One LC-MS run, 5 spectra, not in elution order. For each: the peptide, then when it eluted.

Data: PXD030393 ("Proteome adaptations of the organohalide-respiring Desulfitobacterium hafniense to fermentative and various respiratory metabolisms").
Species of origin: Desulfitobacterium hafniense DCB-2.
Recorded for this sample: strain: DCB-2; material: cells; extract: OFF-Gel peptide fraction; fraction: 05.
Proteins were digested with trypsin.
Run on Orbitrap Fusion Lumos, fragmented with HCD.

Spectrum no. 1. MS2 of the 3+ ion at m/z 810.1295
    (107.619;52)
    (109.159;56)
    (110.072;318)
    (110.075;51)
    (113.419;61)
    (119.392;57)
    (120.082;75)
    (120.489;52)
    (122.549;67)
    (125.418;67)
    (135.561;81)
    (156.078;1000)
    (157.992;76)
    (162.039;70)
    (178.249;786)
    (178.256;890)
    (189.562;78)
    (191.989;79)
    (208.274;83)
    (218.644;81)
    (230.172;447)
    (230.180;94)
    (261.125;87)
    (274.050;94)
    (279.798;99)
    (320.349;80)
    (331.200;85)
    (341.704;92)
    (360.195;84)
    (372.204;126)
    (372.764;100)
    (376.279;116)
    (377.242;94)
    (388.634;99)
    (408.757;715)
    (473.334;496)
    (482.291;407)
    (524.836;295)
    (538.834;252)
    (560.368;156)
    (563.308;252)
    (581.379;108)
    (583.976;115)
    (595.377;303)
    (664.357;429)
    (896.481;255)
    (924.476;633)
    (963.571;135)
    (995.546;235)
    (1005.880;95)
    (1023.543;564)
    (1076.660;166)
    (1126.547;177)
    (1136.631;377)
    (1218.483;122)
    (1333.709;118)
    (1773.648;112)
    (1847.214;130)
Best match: (+229.16)-NK(+229.16)DFILLGSDFC(+57.02)SPK(+229.16) (99%)
Fragment assignments: b3^2+ 408.76, y2 473.33, tag ion 230.17, b4^2+ 482.29, b6^2+ 595.38, b5^2+ 538.83, y8 1126.55, b5 1076.66, y3 560.37, b4 963.57, y1 376.28, F immonium 120.08
Retention time: 101.1 min

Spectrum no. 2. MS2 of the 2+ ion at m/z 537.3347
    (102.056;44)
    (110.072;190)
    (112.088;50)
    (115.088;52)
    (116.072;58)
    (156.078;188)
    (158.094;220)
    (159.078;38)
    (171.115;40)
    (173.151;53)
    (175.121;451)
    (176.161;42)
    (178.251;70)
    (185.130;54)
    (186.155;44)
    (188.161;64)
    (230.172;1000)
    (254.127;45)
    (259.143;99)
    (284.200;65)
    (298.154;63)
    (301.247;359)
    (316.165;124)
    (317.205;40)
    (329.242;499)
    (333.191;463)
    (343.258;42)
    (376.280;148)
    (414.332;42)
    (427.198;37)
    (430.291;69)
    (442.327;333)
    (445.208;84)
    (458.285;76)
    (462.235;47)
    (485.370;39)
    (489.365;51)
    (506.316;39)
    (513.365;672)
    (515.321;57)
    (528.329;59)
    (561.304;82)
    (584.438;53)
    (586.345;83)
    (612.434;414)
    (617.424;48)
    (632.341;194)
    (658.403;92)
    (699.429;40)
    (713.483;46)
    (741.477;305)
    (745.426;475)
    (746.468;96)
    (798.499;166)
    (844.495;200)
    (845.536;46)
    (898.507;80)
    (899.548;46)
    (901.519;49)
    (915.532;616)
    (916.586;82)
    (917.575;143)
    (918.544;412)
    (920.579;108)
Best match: (+229.16)-VIAVEGTR (99%)
Fragment assignments: tag ion 230.17, b3 513.37, b1 329.24, y7 745.43, y3 333.19, y1 175.12, b4 612.43, a1 301.25, b2 442.33, b5 741.48, y1-NH3 158.09, y6 632.34, b6 798.50, y3-NH3 316.17, y2-NH3 259.14, y4-NH3 445.21, y5 561.30, IAV internal 284.20, prec-H2O^2+ 528.33, IA internal 185.13, a4 584.44, R-NH3 immonium 112.09, y4 462.24, a5 713.48, b7 899.55, E immonium 102.06, a2 414.33, AV internal 171.12, a3 485.37, GT internal 159.08
Retention time: 68.3 min

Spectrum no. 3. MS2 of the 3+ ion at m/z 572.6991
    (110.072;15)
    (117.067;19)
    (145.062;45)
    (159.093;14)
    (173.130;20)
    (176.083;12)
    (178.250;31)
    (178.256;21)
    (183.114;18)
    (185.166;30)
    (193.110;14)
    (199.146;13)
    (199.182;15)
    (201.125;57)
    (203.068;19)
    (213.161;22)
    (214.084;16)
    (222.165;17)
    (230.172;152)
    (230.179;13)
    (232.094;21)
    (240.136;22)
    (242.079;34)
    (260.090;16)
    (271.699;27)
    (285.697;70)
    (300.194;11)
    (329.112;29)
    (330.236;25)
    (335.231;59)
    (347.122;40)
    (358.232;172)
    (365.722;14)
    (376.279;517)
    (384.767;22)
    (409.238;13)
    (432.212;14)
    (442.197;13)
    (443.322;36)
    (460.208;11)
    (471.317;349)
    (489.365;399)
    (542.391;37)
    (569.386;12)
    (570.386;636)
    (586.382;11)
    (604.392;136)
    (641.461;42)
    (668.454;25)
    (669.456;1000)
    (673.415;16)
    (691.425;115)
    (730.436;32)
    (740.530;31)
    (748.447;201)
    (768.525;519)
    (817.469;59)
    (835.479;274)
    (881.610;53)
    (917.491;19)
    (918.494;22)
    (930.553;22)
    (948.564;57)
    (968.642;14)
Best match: (+229.16)-QIVVVLSGSDIK(+229.16) (99%)
Fragment assignments: b4 669.46, b3 570.39, b5 768.53, y1 376.28, y2 489.37, b2 471.32, y6 835.48, y5 748.45, b1 358.23, tag ion 230.17, y3 604.39, y4 691.43, y6-H2O 817.47, y7 948.56, LS internal 201.13, b6 881.61, SG internal 145.06, a4 641.46, SGSD internal 347.12, a3 542.39, a2 443.32, GSD-H2O internal 242.08, y5-H2O 730.44, a5 740.53, IV-CO internal 185.17, a1 330.24, IV internal 213.16, y7-H2O 930.55, SGS internal 232.09, LS-CO internal 173.13, SD internal 203.07, SG-CO internal 117.07, LS-H2O internal 183.11, y4-H2O 673.42, GSD internal 260.09, SGS-H2O internal 214.08, y5-H2O^2+ 365.72, b7 968.64, VV internal 199.15, y6-H2O^2+ 409.24, VLS internal 300.19, y3-H2O 586.38
Retention time: 100.3 min

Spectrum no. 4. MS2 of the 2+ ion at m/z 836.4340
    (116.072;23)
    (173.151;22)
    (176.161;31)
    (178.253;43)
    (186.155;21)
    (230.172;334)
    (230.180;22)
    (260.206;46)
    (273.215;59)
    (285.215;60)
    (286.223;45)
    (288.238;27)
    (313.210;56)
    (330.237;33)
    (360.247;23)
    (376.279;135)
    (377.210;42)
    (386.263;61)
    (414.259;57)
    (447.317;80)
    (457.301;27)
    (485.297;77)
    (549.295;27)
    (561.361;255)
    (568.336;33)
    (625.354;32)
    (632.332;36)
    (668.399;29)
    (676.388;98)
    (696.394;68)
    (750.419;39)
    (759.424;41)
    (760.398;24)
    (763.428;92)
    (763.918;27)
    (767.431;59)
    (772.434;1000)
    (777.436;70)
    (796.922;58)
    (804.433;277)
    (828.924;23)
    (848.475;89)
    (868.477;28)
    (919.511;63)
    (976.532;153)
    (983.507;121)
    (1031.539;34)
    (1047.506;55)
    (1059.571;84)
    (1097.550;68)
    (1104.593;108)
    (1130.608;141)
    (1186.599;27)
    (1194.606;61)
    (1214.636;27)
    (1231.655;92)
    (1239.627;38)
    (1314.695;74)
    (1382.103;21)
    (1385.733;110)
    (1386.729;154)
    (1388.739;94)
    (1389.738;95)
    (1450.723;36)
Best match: (+229.16)-M(+15.99)TAM(+15.99)GAATDNAK(+229.16) (99%)
Fragment assignments: tag ion 230.17, prec-CH4SO^2+ 804.43, y3 561.36, y8 976.53, y10-CH4SO 1130.61, y1 376.28, y4 676.39, y11-CH4SO 1231.66, y6 848.48, y9-CH4SO 1059.57, y2 447.32, b3-CH4SO 485.30, y5 777.44, y7 919.51, y10 1194.61, b2-CH4SO 414.26, b9-CH4SO 1047.51, b1 377.21, y5-H2O 759.42, b4-CH4SO 632.33, b3 549.30, b6-CH4SO 760.40
Retention time: 50.0 min

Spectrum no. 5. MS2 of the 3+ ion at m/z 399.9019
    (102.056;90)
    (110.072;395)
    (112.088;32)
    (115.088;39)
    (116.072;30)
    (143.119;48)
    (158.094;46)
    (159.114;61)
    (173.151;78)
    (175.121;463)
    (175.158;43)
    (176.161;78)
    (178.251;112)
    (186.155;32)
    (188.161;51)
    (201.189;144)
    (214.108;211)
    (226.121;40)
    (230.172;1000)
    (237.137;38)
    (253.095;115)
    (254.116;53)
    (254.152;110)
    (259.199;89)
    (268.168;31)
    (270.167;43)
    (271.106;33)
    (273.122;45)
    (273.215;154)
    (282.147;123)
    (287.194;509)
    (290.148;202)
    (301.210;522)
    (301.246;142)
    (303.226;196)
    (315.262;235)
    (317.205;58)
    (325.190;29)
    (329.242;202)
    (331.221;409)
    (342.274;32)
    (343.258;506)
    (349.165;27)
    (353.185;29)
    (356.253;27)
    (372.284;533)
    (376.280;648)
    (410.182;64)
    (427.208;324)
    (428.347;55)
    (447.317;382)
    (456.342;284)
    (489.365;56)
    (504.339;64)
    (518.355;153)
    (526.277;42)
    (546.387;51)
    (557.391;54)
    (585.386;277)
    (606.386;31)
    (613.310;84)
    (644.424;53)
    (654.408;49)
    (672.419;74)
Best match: (+229.16)-ILESVHDR (99%)
Fragment assignments: tag ion 230.17, b1 343.26, y1 175.12, H immonium 110.07, y3 427.21, b2 456.34, b3 585.39, a1 315.26, y3^2+ 214.11, y2 290.15, E immonium 102.06, y5 613.31, b4 672.42, y3-NH3 410.18, a2 428.35, a3 557.39, a4 644.42, b4-H2O 654.41, y1-NH3 158.09, y2-NH3 273.12, y4 526.28, R-NH3 immonium 112.09
Retention time: 64.0 min